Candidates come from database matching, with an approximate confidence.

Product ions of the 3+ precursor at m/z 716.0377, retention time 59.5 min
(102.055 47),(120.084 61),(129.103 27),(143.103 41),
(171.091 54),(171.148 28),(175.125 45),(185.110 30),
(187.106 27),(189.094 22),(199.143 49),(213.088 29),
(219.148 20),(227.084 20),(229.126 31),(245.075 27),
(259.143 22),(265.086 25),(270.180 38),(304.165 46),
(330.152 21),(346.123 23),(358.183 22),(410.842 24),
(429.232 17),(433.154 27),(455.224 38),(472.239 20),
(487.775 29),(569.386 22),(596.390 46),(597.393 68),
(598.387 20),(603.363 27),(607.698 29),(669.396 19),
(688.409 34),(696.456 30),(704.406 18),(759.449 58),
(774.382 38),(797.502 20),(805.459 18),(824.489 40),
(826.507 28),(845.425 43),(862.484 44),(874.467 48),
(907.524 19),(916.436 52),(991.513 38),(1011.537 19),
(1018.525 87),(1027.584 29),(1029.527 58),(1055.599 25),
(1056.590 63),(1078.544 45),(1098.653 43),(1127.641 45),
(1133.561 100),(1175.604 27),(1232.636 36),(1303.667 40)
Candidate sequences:
#1 STEDIVVVAVDGSDASKQAVR 90%
Elemental formula: C89H152N26O35 | Explained intensity: 22% | Backbone bonds with an ion: 8 of 20 | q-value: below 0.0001 | Protein's organism: Corynebacterium glutamicum | Neutral mass: 2145.091 Da | Stretches of unproven order: S1-D4, I5-V8, G12-S13, S16-R21
Peak annotations: y11 (1133.561); y10 (1018.525); y7 (759.449); y8 (874.467); imm E (102.055); y13 (1303.667); y12 (1232.636); y6 (688.409); b4 (433.154); y8-NH3²⁺ (429.232)

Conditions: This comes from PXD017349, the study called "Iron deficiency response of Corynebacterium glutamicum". Sample species: Corynebacterium glutamicum ATCC 13032. Cells disrupted by bead beating; soluble proteins digested in solution with trypsin; ultrafiltered through a 10 kDa filter; nanoLC-MS/MS shotgun (DDA) and SWATH-MS on a TripleTOF 6600. Conditions of this sample: strain: ATCC 13032; genotype: wild type; material: cells; medium: glucose minimal medium; time: late exponential phase; treatment: regular iron; dose: 36 µM iron. Digested with trypsin. Which instrument? TripleTOF 6600.